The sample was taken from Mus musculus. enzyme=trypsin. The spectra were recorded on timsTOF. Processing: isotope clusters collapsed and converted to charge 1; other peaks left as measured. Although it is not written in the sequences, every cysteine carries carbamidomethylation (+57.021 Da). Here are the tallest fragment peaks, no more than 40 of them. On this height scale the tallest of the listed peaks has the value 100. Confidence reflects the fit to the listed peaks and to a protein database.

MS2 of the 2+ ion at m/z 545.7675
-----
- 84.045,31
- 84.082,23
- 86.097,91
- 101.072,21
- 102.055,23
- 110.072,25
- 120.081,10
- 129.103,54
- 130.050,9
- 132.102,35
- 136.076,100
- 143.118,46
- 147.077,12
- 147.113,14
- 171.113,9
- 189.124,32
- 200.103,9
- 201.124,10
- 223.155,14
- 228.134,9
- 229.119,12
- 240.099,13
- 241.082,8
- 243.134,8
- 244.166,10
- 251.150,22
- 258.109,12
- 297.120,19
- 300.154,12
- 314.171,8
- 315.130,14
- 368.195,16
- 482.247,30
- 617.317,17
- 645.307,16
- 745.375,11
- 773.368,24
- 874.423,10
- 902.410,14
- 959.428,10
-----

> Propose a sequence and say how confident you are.
RGGPNYQEGL
How sure: 99%
Other possibilities: none close

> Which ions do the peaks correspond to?
84.045 imm. E-H2O, 86.097 imm. L/I, 101.072 imm. Q, 102.055 imm. E, 132.102 y1, 136.076 imm. Y, 171.113 y2-H2O, 189.124 y2, 240.099 internal QE-H2O, 258.109 internal QE, 297.120 internal QEG-H2O, 300.154 y3-H2O, 315.130 internal QEG, 482.247 b5, 617.317 a6, 645.307 b6, 745.375 a7, 773.368 b7, 902.410 b8, 959.428 b9

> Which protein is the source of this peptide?
ATP-citrate synthase (Acly, Q91V92), residues 379 to 388.

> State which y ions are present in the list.
y1 and y2.

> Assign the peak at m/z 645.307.
The signal at m/z 645.307 is annotated b6: the first 6 residues (RGGPNY), charge 1+.